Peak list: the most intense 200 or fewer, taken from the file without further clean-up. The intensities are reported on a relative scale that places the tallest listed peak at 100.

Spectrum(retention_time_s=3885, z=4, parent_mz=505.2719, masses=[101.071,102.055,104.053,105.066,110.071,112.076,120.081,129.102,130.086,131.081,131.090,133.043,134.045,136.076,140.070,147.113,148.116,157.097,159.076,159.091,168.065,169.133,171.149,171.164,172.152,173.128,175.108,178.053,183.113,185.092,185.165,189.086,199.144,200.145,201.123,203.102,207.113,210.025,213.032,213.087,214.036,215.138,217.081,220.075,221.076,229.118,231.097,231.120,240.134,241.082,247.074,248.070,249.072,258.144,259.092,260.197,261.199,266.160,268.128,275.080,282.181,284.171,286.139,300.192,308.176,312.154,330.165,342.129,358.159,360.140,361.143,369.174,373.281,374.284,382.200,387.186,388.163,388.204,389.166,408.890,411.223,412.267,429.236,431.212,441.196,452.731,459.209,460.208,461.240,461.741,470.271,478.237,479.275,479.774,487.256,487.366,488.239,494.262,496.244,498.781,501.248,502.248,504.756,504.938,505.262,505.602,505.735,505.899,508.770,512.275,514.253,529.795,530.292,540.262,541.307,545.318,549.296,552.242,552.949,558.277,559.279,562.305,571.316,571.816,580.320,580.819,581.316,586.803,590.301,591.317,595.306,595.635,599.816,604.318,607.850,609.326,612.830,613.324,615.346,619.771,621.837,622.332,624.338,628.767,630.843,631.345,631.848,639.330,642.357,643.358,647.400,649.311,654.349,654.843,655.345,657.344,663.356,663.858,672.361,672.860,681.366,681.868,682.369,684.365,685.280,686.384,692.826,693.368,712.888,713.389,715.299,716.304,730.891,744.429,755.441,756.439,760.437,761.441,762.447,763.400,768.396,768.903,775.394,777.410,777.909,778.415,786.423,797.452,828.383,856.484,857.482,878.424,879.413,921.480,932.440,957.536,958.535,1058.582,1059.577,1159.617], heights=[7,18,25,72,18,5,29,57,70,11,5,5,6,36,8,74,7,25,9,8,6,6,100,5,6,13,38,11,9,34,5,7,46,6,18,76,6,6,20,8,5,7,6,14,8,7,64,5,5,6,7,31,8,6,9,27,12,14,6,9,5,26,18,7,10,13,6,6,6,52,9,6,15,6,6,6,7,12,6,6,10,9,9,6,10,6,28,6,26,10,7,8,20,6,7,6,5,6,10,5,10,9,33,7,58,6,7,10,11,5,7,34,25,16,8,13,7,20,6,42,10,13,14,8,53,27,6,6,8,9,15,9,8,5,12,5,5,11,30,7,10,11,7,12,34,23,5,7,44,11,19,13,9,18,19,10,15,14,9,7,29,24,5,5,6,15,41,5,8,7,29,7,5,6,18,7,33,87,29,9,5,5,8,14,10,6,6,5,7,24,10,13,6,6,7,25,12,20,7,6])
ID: VVTEEVTTTTTTITEKHK
Est. probability: 99%
Molecular formula: C86H148N22O33 | Backbone bonds with an ion: 16 of 17 | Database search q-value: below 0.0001 | Organism: Homo sapiens | Observed mass: 2017.058 Da
Peaks accounted for:
- 102.055: immonium E
- 110.071: immonium H
- 129.102: y1-H2O
- 130.086: y1-NH3
- 131.090: y1-NH3 13C
- 147.113: y1
- 148.116: y1 13C
- 171.149: a2
- 172.152: a2 13C
- 199.144: b2
- 266.160: y2-H2O
- 282.181: b3-H2O
- 284.171: y2
- 300.192: b3
- 312.154: int VTE-H2O
- 330.165: int VTE
- 342.129: int TEE-H2O
- 358.159: int EEV
- 360.140: int TEE
- 361.143: int TEE 13C
- 411.223: b4-H2O
- 412.267: y3
- 429.236: b4
- 431.212: int EVTT
- 459.209: int VTEE
- 460.208: int VTEE 13C
- 470.271: y8-H2O++
- 479.275: y8++
- 479.774: y8++ 13C
- 529.795: y9++
- 540.262: b5-H2O
- 541.307: y4
- 558.277: b5
- 559.279: b5 13C
- 571.316: y10-H2O++
- 571.816: y10-H2O++ 13C
- 580.320: y10++
- 580.819: y10++ 13C
- 581.316: y10++ 13C2
- 621.837: y11-H2O++
- 622.332: y11-NH3++
- 630.843: y11++
- 631.345: y11++ 13C
- 631.848: y11++ 13C2
- 639.330: b6-H2O
- 642.357: y5
- 643.358: y5 13C
- 657.344: b6
- 672.361: y12-H2O++
- 672.860: y12-H2O++ 13C
- 681.366: y12++
- 681.868: y12++ 13C
- 682.369: y12++ 13C2
- 755.441: y6
- 756.439: y6 13C
- 786.423: y14-H2O++
- 856.484: y7
- 857.482: y7 13C
- 957.536: y8
- 958.535: y8 13C
- 1058.582: y9
- 1059.577: y9 13C

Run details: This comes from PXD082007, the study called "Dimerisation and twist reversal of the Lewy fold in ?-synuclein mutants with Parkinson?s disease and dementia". This sample is of Homo sapiens origin. Conditions of this sample: material: brain; extract: sarkosyl-insoluble fraction; clinical group: Parkinson's disease; method: label-free LC-MS/MS, Q Exactive Plus. Proteolytic enzyme: trypsin. The technique used to fragment the peptides was HCD.